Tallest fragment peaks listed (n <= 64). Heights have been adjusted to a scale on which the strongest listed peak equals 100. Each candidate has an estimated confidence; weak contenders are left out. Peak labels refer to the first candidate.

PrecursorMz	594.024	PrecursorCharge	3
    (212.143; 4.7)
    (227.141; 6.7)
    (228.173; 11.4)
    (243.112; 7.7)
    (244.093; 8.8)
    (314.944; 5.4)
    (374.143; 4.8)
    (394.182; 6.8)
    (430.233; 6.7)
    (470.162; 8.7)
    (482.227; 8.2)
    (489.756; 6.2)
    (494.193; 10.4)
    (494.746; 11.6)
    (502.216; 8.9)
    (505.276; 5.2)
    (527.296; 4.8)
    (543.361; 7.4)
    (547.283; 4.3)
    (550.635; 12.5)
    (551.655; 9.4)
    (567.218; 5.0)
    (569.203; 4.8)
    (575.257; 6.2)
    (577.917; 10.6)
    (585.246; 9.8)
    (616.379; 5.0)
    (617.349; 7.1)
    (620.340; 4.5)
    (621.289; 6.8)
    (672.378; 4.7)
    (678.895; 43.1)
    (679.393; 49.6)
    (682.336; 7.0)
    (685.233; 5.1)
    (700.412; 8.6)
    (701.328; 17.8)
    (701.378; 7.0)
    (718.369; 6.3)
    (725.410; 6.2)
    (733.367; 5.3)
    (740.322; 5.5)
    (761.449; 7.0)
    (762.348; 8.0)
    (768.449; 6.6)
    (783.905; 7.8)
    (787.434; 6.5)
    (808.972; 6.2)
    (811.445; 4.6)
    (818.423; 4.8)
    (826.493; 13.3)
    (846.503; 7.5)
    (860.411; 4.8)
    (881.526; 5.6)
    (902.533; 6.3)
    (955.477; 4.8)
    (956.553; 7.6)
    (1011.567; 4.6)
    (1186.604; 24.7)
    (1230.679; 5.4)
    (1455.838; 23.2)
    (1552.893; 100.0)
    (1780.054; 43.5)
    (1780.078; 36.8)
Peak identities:
543.361	y5
678.895	y13 2+
1455.838	y14 +V
1552.893	y15 +P
826.493	y16 2+ +V
228.173	b2 +KV
881.526	b9
768.449	y15-NH3 2+
808.972	b16-NH3 2+
1780.078	precursor
679.393	y13 2+ M+1
Candidate sequences:
- KVPVPSTTAKDIPVTVK (90%)
PTMs: none
Calculated mass: 1779.0506 Da
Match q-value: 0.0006
Precursor neutral mass: 1779.050 Da
Order taken from the database: P5-A9, K10-I12, P13-K17

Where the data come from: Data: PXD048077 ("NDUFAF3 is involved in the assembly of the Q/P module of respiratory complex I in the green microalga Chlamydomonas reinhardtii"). Source species: Chlamydomonas reinhardtii. Sample details: material: purified mitochondria; extract: immunoprecipitation eluate. Digestion of the proteins employed trypsin. Spectra were acquired on Q Exactive.